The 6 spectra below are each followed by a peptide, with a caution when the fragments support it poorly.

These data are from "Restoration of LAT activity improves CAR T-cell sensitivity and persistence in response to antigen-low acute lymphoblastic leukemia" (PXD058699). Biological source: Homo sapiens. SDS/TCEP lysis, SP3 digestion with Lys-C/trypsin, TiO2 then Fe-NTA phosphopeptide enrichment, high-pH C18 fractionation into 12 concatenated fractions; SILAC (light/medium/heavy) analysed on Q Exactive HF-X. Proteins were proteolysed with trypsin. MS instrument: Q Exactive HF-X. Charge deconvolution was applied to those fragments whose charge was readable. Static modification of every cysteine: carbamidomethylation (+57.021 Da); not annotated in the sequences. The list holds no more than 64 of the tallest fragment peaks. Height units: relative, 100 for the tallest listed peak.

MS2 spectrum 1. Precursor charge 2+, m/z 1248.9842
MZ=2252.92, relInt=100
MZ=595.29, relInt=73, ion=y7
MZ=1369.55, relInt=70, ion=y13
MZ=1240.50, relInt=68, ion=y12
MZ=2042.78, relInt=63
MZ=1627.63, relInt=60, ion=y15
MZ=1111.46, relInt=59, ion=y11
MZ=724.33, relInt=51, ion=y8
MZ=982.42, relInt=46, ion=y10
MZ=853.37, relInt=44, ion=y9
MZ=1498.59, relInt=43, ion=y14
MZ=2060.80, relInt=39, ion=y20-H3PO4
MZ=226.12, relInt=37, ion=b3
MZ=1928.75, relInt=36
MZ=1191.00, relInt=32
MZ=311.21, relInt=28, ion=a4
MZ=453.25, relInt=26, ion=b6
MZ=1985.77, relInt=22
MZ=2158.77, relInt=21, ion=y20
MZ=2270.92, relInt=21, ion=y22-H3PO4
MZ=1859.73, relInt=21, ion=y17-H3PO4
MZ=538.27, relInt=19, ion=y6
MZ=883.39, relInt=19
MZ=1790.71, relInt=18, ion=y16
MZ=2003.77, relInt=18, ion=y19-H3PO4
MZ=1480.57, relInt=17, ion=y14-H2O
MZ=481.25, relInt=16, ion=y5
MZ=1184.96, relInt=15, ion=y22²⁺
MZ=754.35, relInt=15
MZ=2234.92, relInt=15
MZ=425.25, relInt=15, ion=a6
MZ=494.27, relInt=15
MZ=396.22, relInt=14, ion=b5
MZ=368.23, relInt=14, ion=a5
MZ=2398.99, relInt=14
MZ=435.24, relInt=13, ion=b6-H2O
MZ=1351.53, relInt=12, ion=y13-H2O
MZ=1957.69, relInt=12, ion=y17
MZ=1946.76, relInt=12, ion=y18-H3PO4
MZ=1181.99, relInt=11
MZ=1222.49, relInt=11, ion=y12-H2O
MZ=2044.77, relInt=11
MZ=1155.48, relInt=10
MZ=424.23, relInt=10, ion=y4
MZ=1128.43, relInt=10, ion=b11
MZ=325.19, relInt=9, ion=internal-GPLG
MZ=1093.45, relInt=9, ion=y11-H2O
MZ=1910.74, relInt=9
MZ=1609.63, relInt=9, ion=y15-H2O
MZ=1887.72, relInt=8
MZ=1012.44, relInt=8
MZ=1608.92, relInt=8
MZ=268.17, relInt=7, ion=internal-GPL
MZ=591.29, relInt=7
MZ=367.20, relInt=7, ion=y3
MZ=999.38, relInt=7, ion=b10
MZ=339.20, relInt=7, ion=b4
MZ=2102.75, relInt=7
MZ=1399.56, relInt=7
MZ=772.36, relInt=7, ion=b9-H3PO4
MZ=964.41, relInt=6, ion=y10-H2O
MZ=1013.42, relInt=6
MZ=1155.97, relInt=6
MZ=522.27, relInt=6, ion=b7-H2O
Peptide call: AGPLGGSS[Phospho]YEEEEEEEEGGGGGER[Label:13C(6)] [90%] / AGPLGGS[Phospho]SYEEEEEEEEGGGGGER[Label:13C(6)] [5%]
Calculated mass: 2495.9545 Da | Backbone bonds with an ion: 20 of 23 | Source protein: Nectin-1 (NECTIN1, Q15223) | Stretches of unproven order: A1-G2, G22-R24

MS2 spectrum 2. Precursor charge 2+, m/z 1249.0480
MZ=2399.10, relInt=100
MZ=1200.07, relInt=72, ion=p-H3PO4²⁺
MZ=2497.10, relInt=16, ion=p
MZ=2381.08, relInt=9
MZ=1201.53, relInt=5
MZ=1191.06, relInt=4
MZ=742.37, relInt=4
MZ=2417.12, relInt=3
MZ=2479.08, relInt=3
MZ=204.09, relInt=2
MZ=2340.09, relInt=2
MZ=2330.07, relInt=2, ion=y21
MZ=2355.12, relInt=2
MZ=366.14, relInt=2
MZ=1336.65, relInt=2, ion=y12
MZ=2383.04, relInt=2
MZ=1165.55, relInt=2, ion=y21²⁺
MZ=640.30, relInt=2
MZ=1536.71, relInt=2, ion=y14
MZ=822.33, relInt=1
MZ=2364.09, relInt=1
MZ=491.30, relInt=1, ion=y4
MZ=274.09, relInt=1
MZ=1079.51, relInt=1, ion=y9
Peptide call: S[Phospho]R[Label:13C(6)]EQSSEAAETGVSENEENPVR[Label:13C(6)] [45%] / SR[Label:13C(6)]EQSS[Phospho]EAAETGVSENEENPVR[Label:13C(6)] [5%] / SR[Label:13C(6)]EQS[Phospho]SEAAETGVSENEENPVR[Label:13C(6)] [5%] / none of these [45%]

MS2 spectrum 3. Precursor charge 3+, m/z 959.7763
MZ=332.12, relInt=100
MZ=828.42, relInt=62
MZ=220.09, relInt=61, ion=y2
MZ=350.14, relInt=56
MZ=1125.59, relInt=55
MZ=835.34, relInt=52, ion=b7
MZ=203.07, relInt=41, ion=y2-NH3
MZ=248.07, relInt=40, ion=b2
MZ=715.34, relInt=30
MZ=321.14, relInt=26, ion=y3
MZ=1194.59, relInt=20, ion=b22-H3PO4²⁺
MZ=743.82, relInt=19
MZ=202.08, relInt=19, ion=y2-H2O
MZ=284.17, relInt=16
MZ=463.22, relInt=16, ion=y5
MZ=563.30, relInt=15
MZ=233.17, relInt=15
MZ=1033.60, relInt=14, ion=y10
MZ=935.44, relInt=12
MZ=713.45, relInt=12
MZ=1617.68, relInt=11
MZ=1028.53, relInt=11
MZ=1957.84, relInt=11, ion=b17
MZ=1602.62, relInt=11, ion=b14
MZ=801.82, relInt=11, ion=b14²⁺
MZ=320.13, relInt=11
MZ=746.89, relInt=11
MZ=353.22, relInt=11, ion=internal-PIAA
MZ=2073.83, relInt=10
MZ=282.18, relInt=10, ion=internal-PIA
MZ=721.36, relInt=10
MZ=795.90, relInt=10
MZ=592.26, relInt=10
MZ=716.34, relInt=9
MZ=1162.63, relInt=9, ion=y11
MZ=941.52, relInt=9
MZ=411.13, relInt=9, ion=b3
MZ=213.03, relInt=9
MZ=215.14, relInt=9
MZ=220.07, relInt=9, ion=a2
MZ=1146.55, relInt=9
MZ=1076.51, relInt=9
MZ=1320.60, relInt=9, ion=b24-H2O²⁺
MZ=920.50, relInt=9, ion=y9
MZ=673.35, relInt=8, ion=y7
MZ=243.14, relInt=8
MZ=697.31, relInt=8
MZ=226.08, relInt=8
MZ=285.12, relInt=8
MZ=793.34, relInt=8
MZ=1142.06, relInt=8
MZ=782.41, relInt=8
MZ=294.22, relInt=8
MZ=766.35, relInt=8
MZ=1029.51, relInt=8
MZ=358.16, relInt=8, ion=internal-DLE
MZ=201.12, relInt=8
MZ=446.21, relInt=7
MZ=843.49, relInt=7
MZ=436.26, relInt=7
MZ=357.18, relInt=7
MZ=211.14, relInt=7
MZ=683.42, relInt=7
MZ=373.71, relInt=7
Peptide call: SCYSSLHPTSSS[Phospho]IDLELDK[Label:2H(4)]PIAATSN [25%] / SCYSSLHPTSS[Phospho]SIDLELDK[Label:2H(4)]PIAATSN [25%] / SCYSSLHPTS[Phospho]SSIDLELDK[Label:2H(4)]PIAATSN [20%] / SCYSSLHPT[Phospho]SSSIDLELDK[Label:2H(4)]PIAATSN [15%]
Source protein: Phosphatidylinositol-3,5-bisphosphate 3-phosphatase MTMR3 (MTMR3, Q13615)

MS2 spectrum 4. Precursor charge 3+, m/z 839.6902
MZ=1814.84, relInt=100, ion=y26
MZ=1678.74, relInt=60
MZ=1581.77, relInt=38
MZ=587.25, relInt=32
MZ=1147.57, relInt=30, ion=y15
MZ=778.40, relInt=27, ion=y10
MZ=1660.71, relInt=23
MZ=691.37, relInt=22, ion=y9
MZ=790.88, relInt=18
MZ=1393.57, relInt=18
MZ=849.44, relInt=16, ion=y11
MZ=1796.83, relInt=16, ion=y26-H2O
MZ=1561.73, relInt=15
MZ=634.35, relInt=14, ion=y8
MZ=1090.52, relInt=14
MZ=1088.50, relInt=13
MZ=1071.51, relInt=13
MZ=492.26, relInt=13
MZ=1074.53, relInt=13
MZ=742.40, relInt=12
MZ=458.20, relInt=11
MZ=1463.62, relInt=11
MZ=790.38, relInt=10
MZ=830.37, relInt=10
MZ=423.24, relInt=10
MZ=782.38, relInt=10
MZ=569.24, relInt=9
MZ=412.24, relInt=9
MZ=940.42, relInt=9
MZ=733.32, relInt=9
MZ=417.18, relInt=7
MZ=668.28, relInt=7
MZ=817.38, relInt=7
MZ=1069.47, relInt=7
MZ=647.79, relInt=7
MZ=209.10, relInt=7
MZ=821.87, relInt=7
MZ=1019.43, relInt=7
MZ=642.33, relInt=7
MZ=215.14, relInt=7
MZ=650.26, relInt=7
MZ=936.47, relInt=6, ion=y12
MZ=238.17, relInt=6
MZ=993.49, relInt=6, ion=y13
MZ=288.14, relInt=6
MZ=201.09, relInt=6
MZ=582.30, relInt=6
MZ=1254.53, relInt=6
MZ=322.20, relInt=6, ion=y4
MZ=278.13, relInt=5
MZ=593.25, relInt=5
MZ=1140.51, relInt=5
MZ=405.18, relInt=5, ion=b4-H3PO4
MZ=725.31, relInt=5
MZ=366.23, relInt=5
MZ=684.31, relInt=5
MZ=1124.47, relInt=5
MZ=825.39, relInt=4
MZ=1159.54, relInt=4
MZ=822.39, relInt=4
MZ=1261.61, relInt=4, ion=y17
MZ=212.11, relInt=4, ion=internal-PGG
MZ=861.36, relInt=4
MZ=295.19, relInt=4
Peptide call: TSS[Phospho]FAEPGGGGGGGGGGPGGSASGPGGTGGGK[Label:2H(4)] [35%] / TS[Phospho]SFAEPGGGGGGGGGGPGGSASGPGGTGGGK[Label:2H(4)] [30%] / T[Phospho]SSFAEPGGGGGGGGGGPGGSASGPGGTGGGK[Label:2H(4)] [25%]
Source protein: Glycogen synthase kinase-3 alpha (GSK3A, P49840)

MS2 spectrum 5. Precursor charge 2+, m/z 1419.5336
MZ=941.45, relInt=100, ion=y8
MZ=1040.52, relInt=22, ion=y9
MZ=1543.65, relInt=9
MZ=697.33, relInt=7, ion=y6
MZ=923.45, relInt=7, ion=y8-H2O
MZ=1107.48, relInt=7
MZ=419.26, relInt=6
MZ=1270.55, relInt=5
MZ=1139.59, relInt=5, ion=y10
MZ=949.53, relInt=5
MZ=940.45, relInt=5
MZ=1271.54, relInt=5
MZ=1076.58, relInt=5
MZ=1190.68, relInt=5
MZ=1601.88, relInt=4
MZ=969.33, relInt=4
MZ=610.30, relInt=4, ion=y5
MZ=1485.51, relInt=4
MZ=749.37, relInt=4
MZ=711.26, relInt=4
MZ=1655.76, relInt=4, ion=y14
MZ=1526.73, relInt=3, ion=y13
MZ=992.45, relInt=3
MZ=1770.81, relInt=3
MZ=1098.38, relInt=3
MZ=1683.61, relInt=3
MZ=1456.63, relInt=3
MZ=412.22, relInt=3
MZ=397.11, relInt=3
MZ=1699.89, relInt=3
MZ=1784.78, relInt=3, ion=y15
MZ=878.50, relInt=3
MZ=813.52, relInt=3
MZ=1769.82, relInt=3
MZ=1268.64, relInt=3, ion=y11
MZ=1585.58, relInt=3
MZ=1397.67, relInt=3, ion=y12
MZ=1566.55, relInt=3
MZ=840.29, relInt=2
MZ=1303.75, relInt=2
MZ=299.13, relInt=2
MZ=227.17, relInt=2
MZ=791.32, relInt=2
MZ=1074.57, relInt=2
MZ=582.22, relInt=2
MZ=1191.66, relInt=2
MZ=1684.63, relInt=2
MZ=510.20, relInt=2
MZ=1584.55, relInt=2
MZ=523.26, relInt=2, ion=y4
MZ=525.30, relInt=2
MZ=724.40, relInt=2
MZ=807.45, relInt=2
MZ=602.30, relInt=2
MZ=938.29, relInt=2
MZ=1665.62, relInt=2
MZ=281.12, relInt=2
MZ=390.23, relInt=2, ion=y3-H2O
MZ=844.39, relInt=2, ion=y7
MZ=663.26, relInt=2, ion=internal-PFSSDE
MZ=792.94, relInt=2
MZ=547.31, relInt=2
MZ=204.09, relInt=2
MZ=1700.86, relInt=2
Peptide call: SS[Phospho]TSGDT[Phospho]EEEEEEEVVPFSSDEQK[Label:2H(4)] [15%] / S[Phospho]STSGDT[Phospho]EEEEEEEVVPFSSDEQK[Label:2H(4)] [15%] / S[Phospho]STS[Phospho]GDTEEEEEEEVVPFSSDEQK[Label:2H(4)] [10%] / SS[Phospho]TS[Phospho]GDTEEEEEEEVVPFSSDEQK[Label:2H(4)] [10%] / none of these [50%]

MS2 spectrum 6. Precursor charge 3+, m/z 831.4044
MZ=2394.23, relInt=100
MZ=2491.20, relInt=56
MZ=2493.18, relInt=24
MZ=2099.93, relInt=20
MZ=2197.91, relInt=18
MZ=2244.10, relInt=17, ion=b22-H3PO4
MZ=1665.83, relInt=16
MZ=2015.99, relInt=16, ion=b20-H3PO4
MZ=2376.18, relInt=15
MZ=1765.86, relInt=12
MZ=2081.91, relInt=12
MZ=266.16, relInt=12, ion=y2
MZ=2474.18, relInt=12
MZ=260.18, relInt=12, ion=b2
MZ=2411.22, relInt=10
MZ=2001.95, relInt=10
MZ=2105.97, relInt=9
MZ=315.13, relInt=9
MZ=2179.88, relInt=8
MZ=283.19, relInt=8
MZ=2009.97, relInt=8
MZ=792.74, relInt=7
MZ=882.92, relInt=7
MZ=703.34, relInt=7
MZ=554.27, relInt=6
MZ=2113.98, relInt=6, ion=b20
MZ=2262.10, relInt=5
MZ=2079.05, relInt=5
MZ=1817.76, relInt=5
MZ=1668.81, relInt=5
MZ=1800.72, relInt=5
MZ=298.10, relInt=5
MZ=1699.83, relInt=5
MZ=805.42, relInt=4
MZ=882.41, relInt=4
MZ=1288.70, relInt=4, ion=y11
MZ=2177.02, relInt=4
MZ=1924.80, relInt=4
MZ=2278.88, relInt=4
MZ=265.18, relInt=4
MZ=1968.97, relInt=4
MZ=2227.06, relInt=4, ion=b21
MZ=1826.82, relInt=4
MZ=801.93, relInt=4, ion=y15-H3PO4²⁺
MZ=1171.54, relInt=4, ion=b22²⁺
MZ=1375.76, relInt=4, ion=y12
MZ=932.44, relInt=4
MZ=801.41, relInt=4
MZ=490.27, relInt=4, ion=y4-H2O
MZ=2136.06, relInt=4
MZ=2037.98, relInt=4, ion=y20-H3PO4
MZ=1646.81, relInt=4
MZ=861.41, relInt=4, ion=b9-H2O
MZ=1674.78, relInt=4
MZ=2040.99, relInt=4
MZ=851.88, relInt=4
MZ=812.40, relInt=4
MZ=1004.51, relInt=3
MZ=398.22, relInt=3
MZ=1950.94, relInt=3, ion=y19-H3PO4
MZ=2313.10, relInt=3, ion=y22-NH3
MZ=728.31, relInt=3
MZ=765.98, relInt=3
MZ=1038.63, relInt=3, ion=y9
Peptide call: R[Label:13C(6)]PPSSSSSSS[Phospho]ASSYTGR[Label:13C(6)]PIELDK[Label:2H(4)] [25%] / R[Label:13C(6)]PPSSSSSS[Phospho]SASSYTGR[Label:13C(6)]PIELDK[Label:2H(4)] [25%] / R[Label:13C(6)]PPS[Phospho]SSSSSSASSYTGR[Label:13C(6)]PIELDK[Label:2H(4)] [10%] / R[Label:13C(6)]PPSS[Phospho]SSSSSASSYTGR[Label:13C(6)]PIELDK[Label:2H(4)] [5%] / none of these [35%]